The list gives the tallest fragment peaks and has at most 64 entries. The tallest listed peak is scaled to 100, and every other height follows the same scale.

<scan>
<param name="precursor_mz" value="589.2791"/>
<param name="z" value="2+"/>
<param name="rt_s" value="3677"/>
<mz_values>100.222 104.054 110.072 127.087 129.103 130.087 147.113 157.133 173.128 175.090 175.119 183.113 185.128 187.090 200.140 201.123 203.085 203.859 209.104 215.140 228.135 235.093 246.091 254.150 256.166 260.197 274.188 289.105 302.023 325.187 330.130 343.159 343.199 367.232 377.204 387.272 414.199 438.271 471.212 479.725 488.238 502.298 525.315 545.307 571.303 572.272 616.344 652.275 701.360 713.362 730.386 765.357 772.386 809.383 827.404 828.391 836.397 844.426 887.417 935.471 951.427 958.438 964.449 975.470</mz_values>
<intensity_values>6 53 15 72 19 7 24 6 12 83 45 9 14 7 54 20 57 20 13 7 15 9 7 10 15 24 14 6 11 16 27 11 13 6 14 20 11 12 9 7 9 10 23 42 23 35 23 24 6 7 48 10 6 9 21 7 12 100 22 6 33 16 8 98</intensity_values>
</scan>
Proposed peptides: {"AMMNNNDLVR": "99%"}
Mods: none; Chemical formula: C46H80N16O16S2; Theoretical neutral mass: 1176.5380 Da; Error: +4.8 ppm; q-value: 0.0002; Protein match: Tropomodulin-1 (TMOD1, P28289); Location: 331-340; Species: Homo sapiens; Neutral mass: 1176.544 Da; Termini: one end was not made by the enzyme; Order taken from the database: A1-M2
Ions assigned: 104.05 (immonium M); 175.09 (a2); 175.12 (y1); 203.09 (b2); 246.09 (internal MN); 274.19 (y2); 343.16 (internal NDL); 387.27 (y3); 414.20 (y7-NH3^2+); 479.73 (y8-NH3^2+); 488.24 (y8^2+); 502.30 (y4); 616.34 (y5); 713.36 (y6-NH3); 730.39 (y6); 827.40 (y7-NH3); 844.43 (y7); 958.44 (y8-NH3); 975.47 (y8)

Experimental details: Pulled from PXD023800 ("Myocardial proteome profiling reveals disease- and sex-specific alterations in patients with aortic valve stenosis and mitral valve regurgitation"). Derived from Homo sapiens. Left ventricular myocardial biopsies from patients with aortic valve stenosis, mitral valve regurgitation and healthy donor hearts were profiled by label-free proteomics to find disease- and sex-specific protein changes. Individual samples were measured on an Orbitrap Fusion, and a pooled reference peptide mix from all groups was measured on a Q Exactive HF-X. Sample conditions: run type: pooled QC; method: Q Exactive HF-X, label-free data-dependent acquisition, unfractionated. Digest: trypsin. Fragmentation | HCD.